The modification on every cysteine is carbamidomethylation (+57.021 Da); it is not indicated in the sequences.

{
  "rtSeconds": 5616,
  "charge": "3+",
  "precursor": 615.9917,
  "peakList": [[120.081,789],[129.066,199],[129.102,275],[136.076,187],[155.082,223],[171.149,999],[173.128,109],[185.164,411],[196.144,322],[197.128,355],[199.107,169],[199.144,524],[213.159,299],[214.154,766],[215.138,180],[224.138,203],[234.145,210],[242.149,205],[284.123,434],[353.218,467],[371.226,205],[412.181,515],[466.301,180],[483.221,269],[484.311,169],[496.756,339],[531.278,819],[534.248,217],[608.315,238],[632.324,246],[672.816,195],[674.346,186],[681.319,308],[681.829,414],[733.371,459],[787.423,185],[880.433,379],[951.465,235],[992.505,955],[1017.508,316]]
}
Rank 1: IVATIPGDQAFTTPAESK
Match confidence: probable
Close rivals: -
Theoretical neutral mass: 1844.9520 Da | Precursor error: +0.7 ppm | Explained intensity: 27% | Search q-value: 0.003 | Observed mass: 1844.953 Da
Ion assignments: 234.145 is y2, 531.278 is y5, 632.324 is y6, 733.371 is y7, 880.433 is y8, 213.159 is b2, 129.102 is y1-H2O, 185.164 is a2, 120.081 is imm(F)

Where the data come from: Proteins were digested with trypsin. Mass spectrometer Q Exactive HF, fragmentation HCD.